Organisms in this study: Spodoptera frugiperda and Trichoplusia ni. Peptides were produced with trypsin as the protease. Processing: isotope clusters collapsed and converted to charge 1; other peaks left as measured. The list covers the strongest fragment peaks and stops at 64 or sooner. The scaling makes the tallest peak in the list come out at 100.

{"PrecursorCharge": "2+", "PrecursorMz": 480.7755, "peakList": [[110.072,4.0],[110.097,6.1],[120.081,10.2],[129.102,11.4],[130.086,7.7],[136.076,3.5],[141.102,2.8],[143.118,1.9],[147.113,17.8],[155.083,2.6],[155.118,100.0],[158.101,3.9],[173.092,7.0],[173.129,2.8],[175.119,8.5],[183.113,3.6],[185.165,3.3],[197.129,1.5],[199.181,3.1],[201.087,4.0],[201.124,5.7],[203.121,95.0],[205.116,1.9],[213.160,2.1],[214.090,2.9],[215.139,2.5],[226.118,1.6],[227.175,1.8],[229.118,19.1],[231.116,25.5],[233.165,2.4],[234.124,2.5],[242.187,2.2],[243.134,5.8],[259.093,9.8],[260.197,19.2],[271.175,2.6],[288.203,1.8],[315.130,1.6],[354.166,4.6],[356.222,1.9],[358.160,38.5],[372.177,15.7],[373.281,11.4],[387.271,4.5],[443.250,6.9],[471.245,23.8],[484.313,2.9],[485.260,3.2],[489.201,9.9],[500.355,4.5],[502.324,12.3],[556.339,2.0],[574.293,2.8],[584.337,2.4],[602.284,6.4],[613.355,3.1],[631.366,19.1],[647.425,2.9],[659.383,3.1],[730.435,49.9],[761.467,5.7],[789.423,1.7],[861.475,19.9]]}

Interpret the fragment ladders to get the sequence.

With m/z 480.7755 and charge 2+, the precursor has a neutral mass of 959.536 Da.

Beginning at water plus a proton (19.018), read the y ions from the C-terminus:
y1 147.113: +128.095 = K
y2 260.197: +113.084 = L/I
y3 373.281: +113.084 = L/I
y4 502.324: +129.043 = E
y5 631.366: +129.042 = E
y6 730.435: +99.069 = V
y7 861.475: +131.040 = M
Step from the last y ion to MH+: 99.07 = V

The matching peptide is VMVEELIK; 959.536 Da is its calculated mass. Note that the steps do not separate L from I.

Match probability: 99%
Labelled peaks: {"129.102": "y1-H2O", "130.086": "y1-NH3", "147.113": "y1", "199.181": "internal LI-CO", "201.124": "internal VE-CO", "203.121": "a2", "215.139": "internal EL-CO", "227.175": "internal LI", "229.118": "internal VE", "231.116": "b2", "242.187": "y2-H2O", "243.134": "internal EL", "259.093": "internal EE", "260.197": "y2", "354.166": "internal EEL-H2O", "358.160": "internal VEE", "372.177": "internal EEL", "373.281": "y3", "471.245": "internal VEEL", "484.313": "y4-H2O", "485.260": "internal EELI", "489.201": "internal MVEE", "502.324": "y4", "613.355": "y5-H2O", "631.366": "y5", "730.435": "y6", "861.475": "y7"}